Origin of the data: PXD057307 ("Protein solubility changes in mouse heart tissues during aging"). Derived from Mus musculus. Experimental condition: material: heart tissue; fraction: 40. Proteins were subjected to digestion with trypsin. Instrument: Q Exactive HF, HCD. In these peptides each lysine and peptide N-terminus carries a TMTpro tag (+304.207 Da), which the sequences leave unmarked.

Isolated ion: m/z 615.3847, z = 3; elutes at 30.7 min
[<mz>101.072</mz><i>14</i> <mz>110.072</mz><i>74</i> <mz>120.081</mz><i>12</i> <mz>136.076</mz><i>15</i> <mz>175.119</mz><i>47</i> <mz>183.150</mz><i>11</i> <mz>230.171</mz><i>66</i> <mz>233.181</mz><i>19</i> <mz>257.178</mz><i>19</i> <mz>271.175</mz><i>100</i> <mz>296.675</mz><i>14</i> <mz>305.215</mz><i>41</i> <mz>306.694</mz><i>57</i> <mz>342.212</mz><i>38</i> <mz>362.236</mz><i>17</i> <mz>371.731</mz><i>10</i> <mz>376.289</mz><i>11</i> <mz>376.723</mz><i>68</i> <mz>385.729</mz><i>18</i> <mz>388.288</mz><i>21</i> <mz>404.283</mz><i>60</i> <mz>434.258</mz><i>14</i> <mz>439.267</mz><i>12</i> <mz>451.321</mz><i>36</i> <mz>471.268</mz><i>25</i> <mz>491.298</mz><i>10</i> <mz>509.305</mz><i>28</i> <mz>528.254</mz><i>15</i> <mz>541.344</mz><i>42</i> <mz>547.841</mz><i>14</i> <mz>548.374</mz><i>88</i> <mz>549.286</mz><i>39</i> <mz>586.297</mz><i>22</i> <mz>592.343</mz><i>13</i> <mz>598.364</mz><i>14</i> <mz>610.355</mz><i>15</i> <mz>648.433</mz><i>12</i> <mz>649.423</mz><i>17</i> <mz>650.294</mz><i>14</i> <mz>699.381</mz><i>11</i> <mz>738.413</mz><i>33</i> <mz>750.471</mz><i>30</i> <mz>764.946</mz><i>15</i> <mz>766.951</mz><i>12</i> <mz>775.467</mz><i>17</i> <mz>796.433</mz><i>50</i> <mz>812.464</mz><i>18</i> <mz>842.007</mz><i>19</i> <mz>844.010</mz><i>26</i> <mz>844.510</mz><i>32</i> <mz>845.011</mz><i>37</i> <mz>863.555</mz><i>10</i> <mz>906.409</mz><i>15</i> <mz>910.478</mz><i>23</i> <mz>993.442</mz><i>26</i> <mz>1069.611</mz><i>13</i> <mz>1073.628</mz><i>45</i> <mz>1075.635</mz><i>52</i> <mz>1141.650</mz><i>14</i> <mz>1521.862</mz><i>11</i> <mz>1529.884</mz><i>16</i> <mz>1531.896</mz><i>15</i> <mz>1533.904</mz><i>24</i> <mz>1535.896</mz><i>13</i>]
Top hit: EDKITTPK, 99%
Mods: only the fixed ones; Precursor error: +4.7 ppm; Explained intensity: 19%; Bonds covered: 7 of 7; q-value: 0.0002; From protein: AN1-type zinc finger protein 5 (Zfand5, O88878); Residues: 109-116; Order not shown by the fragments: none
Peak assignments:
y2 548.374
tag ion 305.215
b2 549.286
y1 451.321
y4 750.471
y3 649.423
b4 2+ 547.841
b1 434.258
b5 2+ 598.364
y6 2+ 648.433
b3 2+ 491.298
y5 863.555